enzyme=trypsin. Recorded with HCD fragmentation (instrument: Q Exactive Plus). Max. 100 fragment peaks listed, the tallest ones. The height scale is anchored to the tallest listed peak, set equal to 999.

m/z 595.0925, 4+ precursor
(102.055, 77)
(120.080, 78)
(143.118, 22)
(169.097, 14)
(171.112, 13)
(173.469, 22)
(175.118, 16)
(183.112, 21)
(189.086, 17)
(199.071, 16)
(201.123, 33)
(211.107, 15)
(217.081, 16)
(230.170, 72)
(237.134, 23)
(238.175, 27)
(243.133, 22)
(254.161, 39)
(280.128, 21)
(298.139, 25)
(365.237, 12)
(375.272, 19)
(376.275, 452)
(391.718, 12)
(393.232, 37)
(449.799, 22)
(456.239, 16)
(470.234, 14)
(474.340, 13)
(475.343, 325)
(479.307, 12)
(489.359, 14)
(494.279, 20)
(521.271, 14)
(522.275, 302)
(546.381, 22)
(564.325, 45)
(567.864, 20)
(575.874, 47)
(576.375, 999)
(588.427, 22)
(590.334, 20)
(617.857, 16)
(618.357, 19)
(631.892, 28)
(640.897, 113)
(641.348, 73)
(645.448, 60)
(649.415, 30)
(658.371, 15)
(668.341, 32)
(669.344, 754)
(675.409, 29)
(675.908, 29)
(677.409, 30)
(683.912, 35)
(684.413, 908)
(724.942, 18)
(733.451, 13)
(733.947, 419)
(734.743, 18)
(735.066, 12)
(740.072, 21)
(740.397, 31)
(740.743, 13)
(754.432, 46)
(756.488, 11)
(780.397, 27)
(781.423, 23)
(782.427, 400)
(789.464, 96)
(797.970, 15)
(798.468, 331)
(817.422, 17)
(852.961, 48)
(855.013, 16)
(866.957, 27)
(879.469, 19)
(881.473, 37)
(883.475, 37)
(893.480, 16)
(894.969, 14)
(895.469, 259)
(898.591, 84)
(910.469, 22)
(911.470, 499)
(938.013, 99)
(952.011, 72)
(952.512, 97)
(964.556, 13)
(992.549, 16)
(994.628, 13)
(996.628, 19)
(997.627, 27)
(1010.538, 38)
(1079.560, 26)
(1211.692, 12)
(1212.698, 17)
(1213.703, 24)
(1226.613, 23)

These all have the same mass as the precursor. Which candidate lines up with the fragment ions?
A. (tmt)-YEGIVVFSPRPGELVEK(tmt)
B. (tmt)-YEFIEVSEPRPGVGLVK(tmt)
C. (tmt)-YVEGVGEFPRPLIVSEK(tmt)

B
b and y ions that find a matching peak: 3 for A, 24 for B and 2 for C.

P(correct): 99%
Peaks accounted for: {"102.055": "immonium E", "120.080": "immonium F", "143.118": "internal GL-CO", "171.112": "internal GL", "189.086": "internal SE-CO", "199.071": "internal SE-H2O", "217.081": "internal SE", "230.170": "intact tag", "238.175": "y2^2", "243.133": "internal IE", "254.161": "internal PR", "365.237": "a1", "376.275": "y1", "393.232": "b1", "449.799": "y7^2", "470.234": "internal SEPR", "475.343": "y2", "494.279": "a2", "522.275": "b2", "564.325": "internal PRPGVG", "567.864": "y9-NH3^2", "576.375": "y9^2", "588.427": "y3", "631.892": "y10-H2O^2", "640.897": "y10^2", "641.348": "a3", "645.448": "y4", "669.344": "b3", "675.409": "y11-H2O^2", "675.908": "y11-H2O^2 isotope", "684.413": "y11^2", "724.942": "y12-H2O^2", "733.947": "y12^2", "754.432": "a4", "780.397": "b11-NH3^2", "782.427": "b4", "789.464": "y13-H2O^2", "798.468": "y13^2", "817.422": "b12^2", "855.013": "y14^2", "866.957": "b13^2", "883.475": "a5", "895.469": "b14^2", "898.591": "y7", "911.470": "b5", "952.011": "b15^2", "952.512": "b15^2 isotope", "1010.538": "b6", "1079.560": "b7-H2O", "1226.613": "b8"}